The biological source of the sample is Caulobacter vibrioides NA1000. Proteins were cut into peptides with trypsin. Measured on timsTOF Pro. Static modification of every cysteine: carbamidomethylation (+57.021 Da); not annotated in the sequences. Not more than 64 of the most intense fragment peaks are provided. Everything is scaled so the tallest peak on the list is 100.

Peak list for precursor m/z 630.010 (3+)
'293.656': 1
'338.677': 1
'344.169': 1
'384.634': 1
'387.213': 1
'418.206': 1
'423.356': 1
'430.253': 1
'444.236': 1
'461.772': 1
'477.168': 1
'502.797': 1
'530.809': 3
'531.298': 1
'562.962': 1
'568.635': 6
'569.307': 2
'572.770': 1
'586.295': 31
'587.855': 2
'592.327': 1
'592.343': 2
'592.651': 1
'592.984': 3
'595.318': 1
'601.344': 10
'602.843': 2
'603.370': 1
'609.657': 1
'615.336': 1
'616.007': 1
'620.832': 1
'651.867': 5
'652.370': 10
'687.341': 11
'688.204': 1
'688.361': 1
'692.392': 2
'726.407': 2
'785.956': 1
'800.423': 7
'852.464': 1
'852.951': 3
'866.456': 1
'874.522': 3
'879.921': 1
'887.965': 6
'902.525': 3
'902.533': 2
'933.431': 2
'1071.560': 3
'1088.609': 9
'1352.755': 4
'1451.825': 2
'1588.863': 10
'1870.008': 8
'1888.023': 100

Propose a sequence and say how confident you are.
LADHVRPIWLTPAQDR (99%)

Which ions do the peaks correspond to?
y5++ (293.656), y6++ (344.169), y3 (418.206), y14+++ (568.635), y5 (586.295), b10-H2O++ (592.343), b10++ (601.344), b11++ (651.867), y6 (687.341), b6 (692.392), y12++ (726.407), y7 (800.423), y14++ (852.464), a8 (874.522), y15++ (887.965), b8 (902.525), b9-NH3 (1071.560), b9 (1088.609), y11 (1352.755), y12 (1451.825), y13 (1588.863), prec (1888.023)